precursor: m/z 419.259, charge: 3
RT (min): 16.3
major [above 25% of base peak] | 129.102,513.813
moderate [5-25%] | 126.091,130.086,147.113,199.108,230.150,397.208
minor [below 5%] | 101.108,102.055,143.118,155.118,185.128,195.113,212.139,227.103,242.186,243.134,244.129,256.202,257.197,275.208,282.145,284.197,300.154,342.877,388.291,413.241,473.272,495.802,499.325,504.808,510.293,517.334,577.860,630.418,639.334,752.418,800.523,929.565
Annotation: [(101.108, "immonium K"), (102.055, "immonium E"), (126.091, "immonium K(ac)-NH3"), (129.102, "y1-H2O"), (130.086, "y1-NH3"), (143.118, "immonium K(ac)"), (147.113, "y1"), (212.139, "b2-H2O"), (230.150, "b2"), (257.197, "y2-H2O"), (275.208, "y2"), (342.877, "y8(3+)"), (388.291, "y3"), (397.208, "internal-PEK(+42.01)"), (413.241, "internal-EK(+42.01)L"), (499.325, "y4-H2O"), (504.808, "y8-H2O(2+)"), (510.293, "internal-PEK(+42.01)L"), (513.813, "y8(2+)"), (517.334, "y4"), (577.860, "y9(2+)"), (630.418, "y5"), (639.334, "internal-PEK(+42.01)LE"), (752.418, "internal-PEK(+42.01)LEL"), (800.523, "y6"), (929.565, "y7")]
Putative peptide: TKPEK(+42.01)LELKK (possible); TKPEK(+42.01)IEIKK (possible)
Leucine and isoleucine cannot be told apart here.
Measured neutral mass: 1254.755 Da

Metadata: Enzymatic digestion was performed using trypsin. For these spectra the fragmentation method was HCD.